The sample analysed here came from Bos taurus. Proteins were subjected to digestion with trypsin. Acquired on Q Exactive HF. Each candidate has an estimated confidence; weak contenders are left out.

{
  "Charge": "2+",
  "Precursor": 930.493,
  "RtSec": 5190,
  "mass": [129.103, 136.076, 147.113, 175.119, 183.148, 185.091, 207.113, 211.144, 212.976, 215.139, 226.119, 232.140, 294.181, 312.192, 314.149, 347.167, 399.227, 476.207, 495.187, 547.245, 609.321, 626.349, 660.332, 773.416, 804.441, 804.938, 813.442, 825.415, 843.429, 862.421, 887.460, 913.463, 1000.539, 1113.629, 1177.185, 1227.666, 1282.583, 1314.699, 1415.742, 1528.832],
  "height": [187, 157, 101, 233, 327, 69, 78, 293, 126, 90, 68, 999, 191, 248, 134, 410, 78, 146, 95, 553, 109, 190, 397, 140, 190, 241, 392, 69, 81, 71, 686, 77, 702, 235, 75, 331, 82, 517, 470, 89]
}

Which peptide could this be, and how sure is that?
FSPLTSNLINLLAEN(deam)GR
Est. probability: 99%

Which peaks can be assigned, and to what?
y2 at 232.140 | y9 at 1000.539 | y8 at 887.460 | y5 at 547.245 | y12 at 1314.699 | y13 at 1415.742 | y3 at 347.167 | y6 at 660.332 | y15++ at 813.442 | y11 at 1227.666 | int. PL-CO at 183.148 | int. PL at 211.144 | int. PLT at 312.192 | y15-NH3++ at 804.938 | y10 at 1113.629 | y1 at 175.119 | int. PLT-H2O at 294.181 | y15-H2O++ at 804.441 | int. PLTSNL at 626.349 | y4 at 476.207 | y7 at 773.416 | b3-H2O at 314.149 | int. LT at 215.139 | y14 at 1528.832 | b8-NH3 at 843.429 | a2 at 207.113 | int. SP at 185.091